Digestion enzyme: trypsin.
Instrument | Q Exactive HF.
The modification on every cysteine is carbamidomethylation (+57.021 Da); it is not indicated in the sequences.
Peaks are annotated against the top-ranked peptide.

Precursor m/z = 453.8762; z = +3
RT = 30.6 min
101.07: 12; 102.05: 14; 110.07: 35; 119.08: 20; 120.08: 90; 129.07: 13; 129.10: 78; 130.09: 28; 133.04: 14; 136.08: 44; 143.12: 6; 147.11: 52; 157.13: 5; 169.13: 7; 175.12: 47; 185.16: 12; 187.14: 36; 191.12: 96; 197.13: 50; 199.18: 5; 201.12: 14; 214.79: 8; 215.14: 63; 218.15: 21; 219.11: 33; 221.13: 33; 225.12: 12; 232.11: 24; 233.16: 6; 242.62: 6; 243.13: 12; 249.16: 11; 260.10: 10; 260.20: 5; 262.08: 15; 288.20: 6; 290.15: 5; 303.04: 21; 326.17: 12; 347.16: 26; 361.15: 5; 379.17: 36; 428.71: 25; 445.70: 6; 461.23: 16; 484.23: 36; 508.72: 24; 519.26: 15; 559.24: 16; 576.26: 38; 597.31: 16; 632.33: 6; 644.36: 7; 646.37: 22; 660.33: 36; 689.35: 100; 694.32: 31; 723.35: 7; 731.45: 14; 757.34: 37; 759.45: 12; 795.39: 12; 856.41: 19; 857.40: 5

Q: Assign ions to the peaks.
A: a1 102.05 | imm H 110.07 | imm C(cam) 133.04 | y1 175.12 | a2 215.14 | b2-H2O 225.12 | y4²⁺ 242.62 | b2 243.13 | y2 290.15 | b3-H2O 326.17 | y3 347.16 | internal-TCV 361.15 | y6²⁺ 379.17 | y7²⁺ 428.71 | y4 484.23 | y8²⁺ 508.72 | y9²⁺ 559.24 | y5 597.31 | y6 757.34 | y7 856.41

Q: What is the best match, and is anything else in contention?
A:
1. ELTCVCLHGDR - 99%

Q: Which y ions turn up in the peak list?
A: y1, y2, y3, y4, y5, y6, y7, y8 and y9.

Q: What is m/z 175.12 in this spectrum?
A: m/z 175.12 is due to y1, that is, the last residue (R), charge 1+.